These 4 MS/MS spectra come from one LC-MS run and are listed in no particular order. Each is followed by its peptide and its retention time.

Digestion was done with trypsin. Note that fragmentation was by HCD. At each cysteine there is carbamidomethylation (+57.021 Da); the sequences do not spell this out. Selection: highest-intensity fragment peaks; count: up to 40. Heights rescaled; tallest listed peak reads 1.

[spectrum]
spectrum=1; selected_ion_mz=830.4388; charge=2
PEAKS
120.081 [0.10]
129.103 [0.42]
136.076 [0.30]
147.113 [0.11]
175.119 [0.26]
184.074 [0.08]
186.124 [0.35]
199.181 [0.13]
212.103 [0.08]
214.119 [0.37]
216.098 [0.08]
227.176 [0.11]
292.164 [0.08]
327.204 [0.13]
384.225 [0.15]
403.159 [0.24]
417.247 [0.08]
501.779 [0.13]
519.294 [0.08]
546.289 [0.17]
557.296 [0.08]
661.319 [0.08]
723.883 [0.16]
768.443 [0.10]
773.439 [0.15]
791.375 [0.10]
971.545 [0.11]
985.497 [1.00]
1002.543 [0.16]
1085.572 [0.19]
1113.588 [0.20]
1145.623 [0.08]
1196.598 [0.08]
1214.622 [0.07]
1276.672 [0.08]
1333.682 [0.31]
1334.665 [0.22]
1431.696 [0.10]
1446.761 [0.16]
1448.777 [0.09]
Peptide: NVLGYKPNLDELER (99%)
Ion assignments: {"y1": 175.119, "y3": 417.247, "y4": 546.289, "y5": 661.319, "y8": 985.497, "y9": 1113.588, "y9^2+": 557.296, "y11": 1333.682, "y12": 1446.761, "y12^2+": 723.883, "b2": 214.119, "b3": 327.204, "b4": 384.225, "a2": 186.124, "int(PN)": 212.103, "int(YK)": 292.164, "immonium Y": 136.076}
Elution time: 45.7 minutes

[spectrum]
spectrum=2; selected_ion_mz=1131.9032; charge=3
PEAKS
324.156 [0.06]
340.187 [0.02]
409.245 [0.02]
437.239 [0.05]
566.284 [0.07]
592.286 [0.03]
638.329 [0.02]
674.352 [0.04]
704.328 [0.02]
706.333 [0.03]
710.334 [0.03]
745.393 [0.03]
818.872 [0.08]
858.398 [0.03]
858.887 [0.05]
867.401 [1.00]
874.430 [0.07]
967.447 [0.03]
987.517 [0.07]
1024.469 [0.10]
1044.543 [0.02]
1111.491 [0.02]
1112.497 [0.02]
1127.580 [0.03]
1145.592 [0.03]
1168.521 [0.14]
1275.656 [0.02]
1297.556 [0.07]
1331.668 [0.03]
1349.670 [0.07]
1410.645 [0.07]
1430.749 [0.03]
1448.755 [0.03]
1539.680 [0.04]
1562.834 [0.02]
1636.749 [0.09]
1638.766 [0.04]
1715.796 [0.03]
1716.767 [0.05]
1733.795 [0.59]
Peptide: AVLDQFAELGTFGVLVPPELEGSGFNNSQMAR (99%)
Ion assignments: {"y5": 592.286, "y6": 706.333, "y8": 967.447, "y9": 1024.469, "y10": 1111.491, "y11": 1168.521, "y12": 1297.556, "y13": 1410.645, "y14": 1539.680, "y15": 1636.749, "y15^2+": 818.872, "y16": 1733.795, "y16^2+": 867.401, "b6": 674.352, "b7": 745.393, "b8": 874.430, "b9": 987.517, "b10": 1044.543, "b11": 1145.592, "b13": 1349.670, "b14": 1448.755, "y16-H2O": 1715.796, "y16-NH3": 1716.767, "y16-H2O^2+": 858.398, "y16-NH3^2+": 858.887, "b11-H2O": 1127.580, "b13-H2O": 1331.668, "b14-H2O": 1430.749, "int(PPE)": 324.156, "int(PEL)": 340.187, "int(PPEL)": 437.239, "int(PPELE)": 566.284, "y10 M+1": 1112.497}
Elution time: 93.0 minutes

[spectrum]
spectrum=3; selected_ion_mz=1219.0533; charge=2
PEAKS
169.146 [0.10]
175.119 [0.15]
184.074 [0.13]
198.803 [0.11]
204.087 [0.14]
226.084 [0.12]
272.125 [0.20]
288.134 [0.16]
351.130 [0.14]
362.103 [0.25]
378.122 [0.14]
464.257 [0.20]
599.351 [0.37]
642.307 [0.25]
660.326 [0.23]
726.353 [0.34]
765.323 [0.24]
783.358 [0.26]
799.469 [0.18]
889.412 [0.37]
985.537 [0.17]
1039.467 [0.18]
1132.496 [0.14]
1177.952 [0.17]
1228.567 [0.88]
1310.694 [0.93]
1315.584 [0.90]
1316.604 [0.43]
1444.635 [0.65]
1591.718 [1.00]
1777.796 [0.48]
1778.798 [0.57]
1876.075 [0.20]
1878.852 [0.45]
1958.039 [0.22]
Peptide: GDVSSLTWFESPNQYFDSMVK (99%)
Ion assignments: {"y4": 464.257, "y6": 726.353, "y7": 889.412, "y10": 1228.567, "y11": 1315.584, "y12": 1444.635, "y13": 1591.718, "y14": 1777.796, "y15": 1878.852, "b3": 272.125, "b7": 660.326, "b7-H2O": 642.307, "int(TW)": 288.134, "int(PNQYFD)": 765.323, "y14 M+1": 1778.798}
Elution time: 81.6 minutes

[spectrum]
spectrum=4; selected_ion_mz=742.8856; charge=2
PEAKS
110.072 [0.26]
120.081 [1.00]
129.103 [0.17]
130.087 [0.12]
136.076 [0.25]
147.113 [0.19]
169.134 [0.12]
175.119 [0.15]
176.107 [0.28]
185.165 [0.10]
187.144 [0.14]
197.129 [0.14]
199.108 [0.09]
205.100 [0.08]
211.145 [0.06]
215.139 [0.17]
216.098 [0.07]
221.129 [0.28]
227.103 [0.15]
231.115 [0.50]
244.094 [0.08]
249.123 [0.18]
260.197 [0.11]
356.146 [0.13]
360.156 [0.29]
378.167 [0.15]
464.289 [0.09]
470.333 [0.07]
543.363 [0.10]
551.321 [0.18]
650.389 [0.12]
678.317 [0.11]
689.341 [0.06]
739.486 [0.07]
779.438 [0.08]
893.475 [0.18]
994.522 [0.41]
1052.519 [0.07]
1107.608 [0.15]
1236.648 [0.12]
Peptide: FTEITNEVSGFIK (99%)
Ion assignments: {"y1": 147.113, "y2": 260.197, "y4": 464.289, "y5": 551.321, "y6": 650.389, "y7": 779.438, "y8": 893.475, "y9": 994.522, "y10": 1107.608, "y11": 1236.648, "b2": 249.123, "b3": 378.167, "y1-H2O": 129.103, "y1-NH3": 130.087, "b2-H2O": 231.115, "b3-H2O": 360.156, "a2": 221.129, "int(IT-CO)": 187.144, "int(IT-H2O)": 197.129, "int(IT)": 215.139, "int(TN)": 216.098, "int(NE)": 244.094, "immonium F": 120.081}
Elution time: 60.8 minutes